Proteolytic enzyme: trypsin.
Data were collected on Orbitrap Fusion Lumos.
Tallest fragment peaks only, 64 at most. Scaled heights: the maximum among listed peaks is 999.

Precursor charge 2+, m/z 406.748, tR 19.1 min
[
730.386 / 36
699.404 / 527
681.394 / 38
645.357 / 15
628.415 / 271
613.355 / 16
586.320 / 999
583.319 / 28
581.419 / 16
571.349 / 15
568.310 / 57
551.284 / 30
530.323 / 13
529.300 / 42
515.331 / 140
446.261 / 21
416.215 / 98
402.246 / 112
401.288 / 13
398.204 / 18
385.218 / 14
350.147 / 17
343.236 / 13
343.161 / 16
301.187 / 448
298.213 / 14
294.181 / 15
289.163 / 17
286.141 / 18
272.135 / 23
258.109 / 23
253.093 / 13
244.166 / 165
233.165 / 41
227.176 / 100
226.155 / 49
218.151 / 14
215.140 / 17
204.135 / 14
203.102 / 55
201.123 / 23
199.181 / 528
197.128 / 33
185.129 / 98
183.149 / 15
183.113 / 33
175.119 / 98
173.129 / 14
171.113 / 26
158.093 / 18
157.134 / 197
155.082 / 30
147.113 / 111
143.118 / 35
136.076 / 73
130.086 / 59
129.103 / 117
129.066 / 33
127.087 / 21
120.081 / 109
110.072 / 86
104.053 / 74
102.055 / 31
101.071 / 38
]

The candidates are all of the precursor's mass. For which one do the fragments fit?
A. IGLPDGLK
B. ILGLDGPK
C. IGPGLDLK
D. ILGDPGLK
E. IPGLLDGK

It is B, ILGLDGPK. Matched ions (b and y): 4 for A, 8 for B, 3 for C, 5 for D and 3 for E.

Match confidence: firm
Ion assignments:
m/z 147.113: y1
m/z 244.166: y2
m/z 301.187: y3
m/z 416.215: y4
m/z 529.300: y5
m/z 586.320: y6
m/z 699.404: y7
m/z 227.176: b2
m/z 129.103: y1-H2O
m/z 130.086: y1-NH3
m/z 226.155: y2-H2O
m/z 398.204: y4-H2O
m/z 568.310: y6-H2O
m/z 681.394: y7-H2O
m/z 199.181: a2
m/z 127.087: int GP-CO
m/z 143.118: int LG-CO
m/z 155.082: int GP
m/z 171.113: int LG
m/z 286.141: int GLD
m/z 343.161: int GLDG